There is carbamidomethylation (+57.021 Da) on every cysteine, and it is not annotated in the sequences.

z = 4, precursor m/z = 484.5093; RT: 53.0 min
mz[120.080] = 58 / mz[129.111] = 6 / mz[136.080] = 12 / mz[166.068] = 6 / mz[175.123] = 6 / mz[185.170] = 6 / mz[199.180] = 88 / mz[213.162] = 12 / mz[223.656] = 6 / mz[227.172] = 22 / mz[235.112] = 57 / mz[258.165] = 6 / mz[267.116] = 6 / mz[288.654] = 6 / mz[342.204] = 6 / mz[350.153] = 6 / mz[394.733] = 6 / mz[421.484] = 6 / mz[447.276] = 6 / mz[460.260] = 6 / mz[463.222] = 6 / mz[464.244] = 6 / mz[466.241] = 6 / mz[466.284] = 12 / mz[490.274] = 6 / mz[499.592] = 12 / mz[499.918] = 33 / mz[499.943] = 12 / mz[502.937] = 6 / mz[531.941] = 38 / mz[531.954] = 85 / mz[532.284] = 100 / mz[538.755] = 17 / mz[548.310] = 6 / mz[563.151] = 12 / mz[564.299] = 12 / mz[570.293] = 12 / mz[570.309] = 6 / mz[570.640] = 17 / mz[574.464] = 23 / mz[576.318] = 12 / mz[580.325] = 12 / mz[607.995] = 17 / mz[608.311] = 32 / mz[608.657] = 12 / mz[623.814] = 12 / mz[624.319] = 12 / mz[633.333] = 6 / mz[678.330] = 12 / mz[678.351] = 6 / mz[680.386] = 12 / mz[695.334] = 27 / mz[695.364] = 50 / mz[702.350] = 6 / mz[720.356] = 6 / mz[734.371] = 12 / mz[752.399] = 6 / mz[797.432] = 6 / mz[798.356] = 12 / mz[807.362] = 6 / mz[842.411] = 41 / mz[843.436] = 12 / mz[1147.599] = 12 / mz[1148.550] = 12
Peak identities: 175.123 is y(1) +R, 466.284 is y(3) +YK, 580.325 is y(4) +N, 695.334 is y(5) +D, 842.411 is y(6) +F, 538.755 is y(8)(2+) +SF, 623.814 is y(10)(2+) +VA, 499.592 is y(12)(3+) +HL, 797.432 is y(13)(2+) +P, 531.941 is y(13)(3+), 570.293 is y(14)(3+) +D, 607.995 is y(15)(3+) +I, 227.172 is b(2) +II, 342.204 is b(3) +D, 576.318 is b(5) +PH, 288.654 is b(5)(2+), 394.733 is b(7)(2+) +LV, 678.351 is b(12)(2+), 678.330 is y(5)-NH3, 199.180 is a(2), 447.276 is internal-PHLV, 463.222 is internal-IDPH, 120.080 is imm F, 129.111 is imm R, 624.319 is y(10)(2+) 13C
Top candidate: IIDPHLVASFFDNYKR (prob. 0.99)
Calculated monoisotopic mass: 1934.0050 Da
Precursor error: +1.6 ppm
Matched intensity: 41%
Backbone bonds with an ion: 13 of 15
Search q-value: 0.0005
Order taken from the database: S9-F10, Y14-K15

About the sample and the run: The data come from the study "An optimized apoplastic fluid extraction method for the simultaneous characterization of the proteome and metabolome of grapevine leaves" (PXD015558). The material is from Vitis vinifera. The sample: material: leaf apoplastic fluid; extract: apoplastic proteins, methanol/ammonium acetate precipitated, in-gel trypsin digest. The peptides result from digestion with trypsin. The instrument used was TripleTOF 6600.